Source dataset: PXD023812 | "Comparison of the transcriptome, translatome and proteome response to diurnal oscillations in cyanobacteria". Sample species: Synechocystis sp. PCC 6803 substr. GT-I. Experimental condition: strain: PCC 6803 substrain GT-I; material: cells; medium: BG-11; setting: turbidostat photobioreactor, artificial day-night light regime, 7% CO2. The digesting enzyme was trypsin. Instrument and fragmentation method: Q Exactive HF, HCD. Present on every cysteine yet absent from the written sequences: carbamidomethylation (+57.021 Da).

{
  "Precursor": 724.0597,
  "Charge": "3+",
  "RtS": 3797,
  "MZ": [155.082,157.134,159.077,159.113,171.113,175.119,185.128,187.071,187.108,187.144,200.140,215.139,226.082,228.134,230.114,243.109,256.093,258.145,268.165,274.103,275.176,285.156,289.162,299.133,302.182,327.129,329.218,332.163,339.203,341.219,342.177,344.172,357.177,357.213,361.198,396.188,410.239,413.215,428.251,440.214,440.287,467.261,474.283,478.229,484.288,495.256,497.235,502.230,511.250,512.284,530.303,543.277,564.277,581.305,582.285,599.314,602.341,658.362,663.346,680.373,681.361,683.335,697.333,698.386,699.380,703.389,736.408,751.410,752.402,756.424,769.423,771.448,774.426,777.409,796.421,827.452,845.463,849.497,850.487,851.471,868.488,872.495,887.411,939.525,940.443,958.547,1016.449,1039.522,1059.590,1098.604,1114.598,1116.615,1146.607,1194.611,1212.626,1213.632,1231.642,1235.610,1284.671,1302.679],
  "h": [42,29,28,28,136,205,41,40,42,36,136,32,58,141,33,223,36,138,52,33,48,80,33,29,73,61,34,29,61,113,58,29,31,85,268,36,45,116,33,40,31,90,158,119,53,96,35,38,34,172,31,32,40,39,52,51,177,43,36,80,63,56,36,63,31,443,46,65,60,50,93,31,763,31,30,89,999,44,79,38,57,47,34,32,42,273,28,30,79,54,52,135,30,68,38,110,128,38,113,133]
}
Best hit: GLNQVSVAVADGTLAATQIWR
P(correct): 99%
Mods: none
Chemical formula: C95H156N28O30
Error: +1.4 ppm
Cleavages seen: 19 of 20
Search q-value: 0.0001
From protein: Slr0600 protein (slr0600, P74746)
Protein positions: 293-313
Measured neutral mass: 2169.157 Da
Assigned peaks:
- 175.119: y_1
- 361.198: y_2
- 474.283: y_3
- 602.341: y_4
- 703.389: y_5
- 774.426: y_6
- 845.463: y_7
- 958.547: y_8
- 1059.590: y_9
- 530.303: y_9^2
- 1116.615: y_10
- 1231.642: y_11
- 1302.679: y_12
- 171.113: b_2
- 285.156: b_3
- 413.215: b_4
- 512.284: b_5
- 599.314: b_6
- 698.386: b_7
- 769.423: b_8
- 868.488: b_9
- 939.525: b_10
- 1212.626: b_13
- 344.172: y_2-NH3
- 827.452: y_7-H2O
- 1098.604: y_10-H2O
- 1213.632: y_11-H2O
- 1284.671: y_12-H2O
- 396.188: b_4-NH3
- 495.256: b_5-NH3
- 581.305: b_6-H2O
- 582.285: b_6-NH3
- 680.373: b_7-H2O
- 681.361: b_7-NH3
- 751.410: b_8-H2O
- 850.487: b_9-H2O
- 1194.611: b_13-H2O
- 484.288: a_5
- 157.134: internal-LA-CO
- 159.077: internal-GT
- 159.113: internal-VS-CO
- 185.128: internal-LA
- 187.071: internal-AD
- 187.108: internal-VS
- 187.144: internal-TL-CO
- 200.140: internal-LN-CO
- 215.139: internal-TL
- 228.134: internal-LN
- 230.114: internal-TQ
- 243.109: internal-NQ
- 256.093: internal-DGT-H2O
- 258.145: internal-SVA
- 274.103: internal-DGT
- 341.219: internal-VAVA
- 342.177: internal-NQV
- 357.177: internal-AVAD
- 357.213: internal-VSVA